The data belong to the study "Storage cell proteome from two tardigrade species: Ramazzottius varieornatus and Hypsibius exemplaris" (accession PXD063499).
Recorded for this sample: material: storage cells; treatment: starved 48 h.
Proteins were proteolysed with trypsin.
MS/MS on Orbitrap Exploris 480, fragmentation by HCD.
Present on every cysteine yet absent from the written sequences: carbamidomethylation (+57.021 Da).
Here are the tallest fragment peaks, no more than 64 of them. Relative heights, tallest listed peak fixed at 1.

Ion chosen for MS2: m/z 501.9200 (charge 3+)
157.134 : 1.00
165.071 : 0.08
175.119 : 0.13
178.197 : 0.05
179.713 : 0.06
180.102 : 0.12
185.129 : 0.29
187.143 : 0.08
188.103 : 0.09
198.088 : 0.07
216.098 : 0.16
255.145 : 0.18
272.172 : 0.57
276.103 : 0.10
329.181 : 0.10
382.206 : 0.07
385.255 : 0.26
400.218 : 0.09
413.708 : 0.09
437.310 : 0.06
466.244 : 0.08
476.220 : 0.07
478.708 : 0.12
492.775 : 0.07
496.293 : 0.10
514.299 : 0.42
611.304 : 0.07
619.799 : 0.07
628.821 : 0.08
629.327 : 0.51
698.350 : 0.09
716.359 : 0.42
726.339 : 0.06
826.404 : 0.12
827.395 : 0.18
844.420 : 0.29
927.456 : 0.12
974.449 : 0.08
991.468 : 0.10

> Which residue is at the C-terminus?
The residue is arginine (R).

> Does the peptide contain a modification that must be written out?
Yes; oxidation on M6.

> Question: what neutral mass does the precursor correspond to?
M = (m/z − 1.00728) × 3 = 1502.738 Da.

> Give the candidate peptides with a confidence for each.
ALNTLM(+15.99)QSDEIPR
How sure: 99%

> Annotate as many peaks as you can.
y1: 175.119
y2: 272.172
y3: 385.255
y4: 514.299
y5: 629.327
y6: 716.359
y7: 844.420
b2: 185.129
b4: 400.218
y2-NH3: 255.145
y4-H2O: 496.293
y6-H2O: 698.350
y7-H2O: 826.404
y7-NH3: 827.395
y7-H2O^2: 413.708
y8-CH4SO: 927.456
b4-H2O: 382.206
a2: 157.134
internal-NT-CO: 188.103
internal-NT-H2O: 198.088
internal-NT: 216.098
internal-M(+15.99)Q: 276.103
internal-LNT: 329.181
internal-NTLM(+15.99): 476.220

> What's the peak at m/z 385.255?
The peak at m/z 385.255 belongs to y3, i.e. the last 3 residues (IPR), charge 1+.

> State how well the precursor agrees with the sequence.
The calculated m/z equals 501.9206; accordingly, the error equals -1.1 ppm.

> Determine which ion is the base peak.
m/z 157.134 is due to a2, that is, the first 2 residues (AL), charge 1+, minus CO.